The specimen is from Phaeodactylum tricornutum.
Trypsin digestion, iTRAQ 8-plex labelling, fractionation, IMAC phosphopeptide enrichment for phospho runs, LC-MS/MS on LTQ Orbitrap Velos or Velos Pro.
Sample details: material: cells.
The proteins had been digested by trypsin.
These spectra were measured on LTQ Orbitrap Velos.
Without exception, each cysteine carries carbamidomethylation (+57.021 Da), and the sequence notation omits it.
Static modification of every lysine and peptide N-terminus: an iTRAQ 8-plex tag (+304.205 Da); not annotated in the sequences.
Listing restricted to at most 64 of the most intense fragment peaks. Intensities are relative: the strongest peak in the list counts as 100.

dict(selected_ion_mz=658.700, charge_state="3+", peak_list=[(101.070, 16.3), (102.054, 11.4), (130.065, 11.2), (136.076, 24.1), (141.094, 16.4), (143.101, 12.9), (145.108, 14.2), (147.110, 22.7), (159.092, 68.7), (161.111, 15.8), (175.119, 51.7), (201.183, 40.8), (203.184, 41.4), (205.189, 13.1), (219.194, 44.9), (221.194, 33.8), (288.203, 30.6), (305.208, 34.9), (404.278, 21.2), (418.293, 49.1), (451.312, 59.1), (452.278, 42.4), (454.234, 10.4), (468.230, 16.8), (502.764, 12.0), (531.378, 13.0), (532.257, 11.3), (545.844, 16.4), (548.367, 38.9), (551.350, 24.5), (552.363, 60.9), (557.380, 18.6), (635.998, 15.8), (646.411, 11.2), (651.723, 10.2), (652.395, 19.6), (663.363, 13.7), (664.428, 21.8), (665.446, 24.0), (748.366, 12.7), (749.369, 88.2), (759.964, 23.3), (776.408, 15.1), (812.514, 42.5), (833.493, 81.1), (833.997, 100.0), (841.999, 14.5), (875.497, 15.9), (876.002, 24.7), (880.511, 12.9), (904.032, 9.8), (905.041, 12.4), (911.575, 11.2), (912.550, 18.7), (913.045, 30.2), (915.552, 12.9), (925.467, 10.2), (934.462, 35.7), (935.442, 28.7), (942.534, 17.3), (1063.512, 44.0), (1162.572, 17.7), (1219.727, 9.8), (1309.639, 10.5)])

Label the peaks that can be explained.
451.312 y1+ +K | 552.363 y2+ +T | 665.446 y3+ +L | 812.514 y4+ +F | 911.575 y5+ +V | 749.369 b5+ | 935.442 b6+ +W | 1063.512 b7+ +Q | 1162.572 b8+ +V | 1309.639 b9+ +F | 101.070 immonium Q | 159.092 immonium W | 305.208 tag ion

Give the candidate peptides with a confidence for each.
1. SAGNDWQVFLTK | 99%

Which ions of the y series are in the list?
y1, y2, y3, y4 and y5.

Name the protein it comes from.
Uncharacterized protein (PHATRDRAFT_48263, B7G6J3), residues 185 to 196.